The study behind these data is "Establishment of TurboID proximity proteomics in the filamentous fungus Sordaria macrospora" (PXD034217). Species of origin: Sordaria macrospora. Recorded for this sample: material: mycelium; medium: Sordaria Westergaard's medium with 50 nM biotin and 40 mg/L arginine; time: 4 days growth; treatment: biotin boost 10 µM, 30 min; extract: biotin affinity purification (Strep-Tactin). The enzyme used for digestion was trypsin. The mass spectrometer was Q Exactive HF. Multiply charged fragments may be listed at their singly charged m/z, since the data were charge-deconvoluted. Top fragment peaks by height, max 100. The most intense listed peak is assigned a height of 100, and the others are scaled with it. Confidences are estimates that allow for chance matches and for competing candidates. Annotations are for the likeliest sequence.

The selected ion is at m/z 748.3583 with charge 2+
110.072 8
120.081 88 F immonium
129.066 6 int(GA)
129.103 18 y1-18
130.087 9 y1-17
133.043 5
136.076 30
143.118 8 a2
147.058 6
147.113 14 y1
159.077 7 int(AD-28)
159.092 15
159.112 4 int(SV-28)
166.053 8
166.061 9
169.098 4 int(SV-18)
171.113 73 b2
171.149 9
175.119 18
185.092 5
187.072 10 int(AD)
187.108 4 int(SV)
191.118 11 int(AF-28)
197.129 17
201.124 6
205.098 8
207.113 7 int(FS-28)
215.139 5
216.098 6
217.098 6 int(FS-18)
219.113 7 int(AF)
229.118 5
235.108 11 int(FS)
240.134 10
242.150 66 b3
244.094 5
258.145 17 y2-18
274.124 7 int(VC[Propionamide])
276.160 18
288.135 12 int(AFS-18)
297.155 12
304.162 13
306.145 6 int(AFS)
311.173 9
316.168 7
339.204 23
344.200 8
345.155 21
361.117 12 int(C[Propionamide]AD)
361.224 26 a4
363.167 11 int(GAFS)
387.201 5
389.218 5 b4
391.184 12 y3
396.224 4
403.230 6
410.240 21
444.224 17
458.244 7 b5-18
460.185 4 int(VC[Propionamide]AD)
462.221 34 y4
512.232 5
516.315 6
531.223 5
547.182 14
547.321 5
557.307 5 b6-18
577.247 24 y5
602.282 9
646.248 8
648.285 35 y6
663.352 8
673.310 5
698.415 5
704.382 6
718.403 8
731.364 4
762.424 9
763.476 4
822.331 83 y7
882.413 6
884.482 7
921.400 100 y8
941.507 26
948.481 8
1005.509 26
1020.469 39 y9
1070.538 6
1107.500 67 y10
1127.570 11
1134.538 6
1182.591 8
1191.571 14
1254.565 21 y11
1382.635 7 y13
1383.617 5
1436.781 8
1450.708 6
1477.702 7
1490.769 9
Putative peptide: IGAFSVVC[Propionamide]ADADEK
Probability: 0.90
Could also be: none in contention
Elemental formula: C64H102N16O23S
Theoretical neutral mass: 1494.7024 Da
Bond coverage: 12 of 13
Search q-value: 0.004
From protein: Aspartate aminotransferase (SMACR_08142, A0A8S8ZH96)
Position in protein: 289-302
Measured neutral mass: 1494.702 Da